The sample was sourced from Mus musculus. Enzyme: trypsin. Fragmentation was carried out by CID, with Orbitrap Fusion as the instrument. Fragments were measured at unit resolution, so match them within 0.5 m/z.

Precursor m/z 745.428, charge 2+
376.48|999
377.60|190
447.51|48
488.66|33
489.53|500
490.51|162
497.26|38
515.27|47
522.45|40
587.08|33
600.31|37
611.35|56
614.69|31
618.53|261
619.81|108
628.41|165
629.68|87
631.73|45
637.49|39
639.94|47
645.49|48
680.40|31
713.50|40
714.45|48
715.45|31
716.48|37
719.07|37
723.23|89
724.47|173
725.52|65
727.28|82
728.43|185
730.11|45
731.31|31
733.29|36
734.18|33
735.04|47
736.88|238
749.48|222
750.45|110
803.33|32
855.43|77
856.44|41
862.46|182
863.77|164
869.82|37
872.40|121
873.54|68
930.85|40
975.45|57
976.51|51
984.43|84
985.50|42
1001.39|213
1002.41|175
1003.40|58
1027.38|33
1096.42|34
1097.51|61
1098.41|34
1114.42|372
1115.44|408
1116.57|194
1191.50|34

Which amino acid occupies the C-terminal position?
Lysine, i.e. K.

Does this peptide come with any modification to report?
Yes, this peptide carries a TMT 6/10/11-plex tag on K11.

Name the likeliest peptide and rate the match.
1) NIASEIIMEIK(tmt) (prob. 0.99)

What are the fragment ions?
ion	m/z
y1	376.48
y2	489.53
b10	1114.42
y3	618.53
y4	749.48
b9	1001.39
y1 M+1	377.60
y5	862.46
b7-NH3	724.47
b6	628.41
y2 M+1	490.51
b8	872.40
y4 M+1	750.45
b9-NH3	984.43
b8-NH3	855.43
b8 M+1	873.54
b7-NH3 M+1	725.52
b10-NH3	1097.51
b6-NH3	611.35
b5	515.27
b9-NH3 M+1	985.50
b8-NH3 M+1	856.44
a7	713.50
b5-H2O	497.26
b10-NH3 M+1	1098.41